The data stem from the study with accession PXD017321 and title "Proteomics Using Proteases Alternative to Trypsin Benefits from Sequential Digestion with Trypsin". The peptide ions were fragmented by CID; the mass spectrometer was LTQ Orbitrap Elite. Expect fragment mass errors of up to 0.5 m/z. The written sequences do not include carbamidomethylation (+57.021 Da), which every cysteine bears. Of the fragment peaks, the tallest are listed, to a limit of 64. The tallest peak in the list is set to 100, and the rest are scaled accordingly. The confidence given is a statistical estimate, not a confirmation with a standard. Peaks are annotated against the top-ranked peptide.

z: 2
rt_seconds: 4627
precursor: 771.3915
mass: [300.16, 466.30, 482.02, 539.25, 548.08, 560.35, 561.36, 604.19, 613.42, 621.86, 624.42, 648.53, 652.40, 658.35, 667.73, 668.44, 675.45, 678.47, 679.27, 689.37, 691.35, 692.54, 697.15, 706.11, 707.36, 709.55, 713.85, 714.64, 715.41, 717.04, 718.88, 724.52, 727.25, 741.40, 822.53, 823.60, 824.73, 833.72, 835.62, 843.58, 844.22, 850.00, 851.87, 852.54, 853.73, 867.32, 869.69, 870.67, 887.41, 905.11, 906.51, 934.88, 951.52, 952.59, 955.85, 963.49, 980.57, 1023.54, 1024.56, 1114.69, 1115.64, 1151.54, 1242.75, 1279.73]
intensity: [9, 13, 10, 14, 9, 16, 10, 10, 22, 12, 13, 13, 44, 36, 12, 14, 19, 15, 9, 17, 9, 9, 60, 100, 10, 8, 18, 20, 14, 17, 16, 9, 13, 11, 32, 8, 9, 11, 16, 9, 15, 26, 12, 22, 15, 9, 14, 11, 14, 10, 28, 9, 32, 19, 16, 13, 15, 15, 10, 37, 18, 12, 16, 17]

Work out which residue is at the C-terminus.
L/I, that is, leucine or isoleucine.

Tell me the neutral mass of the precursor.
Subtract 1.00728 from the m/z and multiply the result by 2: 1540.768 Da.

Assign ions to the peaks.
300.16 b3, 621.86 y9^2+, 675.45 y5, 678.47 y10^2+, 706.11 b11^2+, 822.53 y6, 823.60 y6 iso1, 951.52 y7, 952.59 y7 iso1, 1023.54 b8, 1024.56 b8 iso1, 1114.69 y8, 1115.64 y8 iso1, 1151.54 b9, 1242.75 y9, 1279.73 b10

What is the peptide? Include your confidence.
DAIQYEFRQKML 0.99

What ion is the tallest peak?
The signal at m/z 706.11 corresponds to b11^2+, namely the first 11 residues (DAIQYEFRQKM), charge 2+.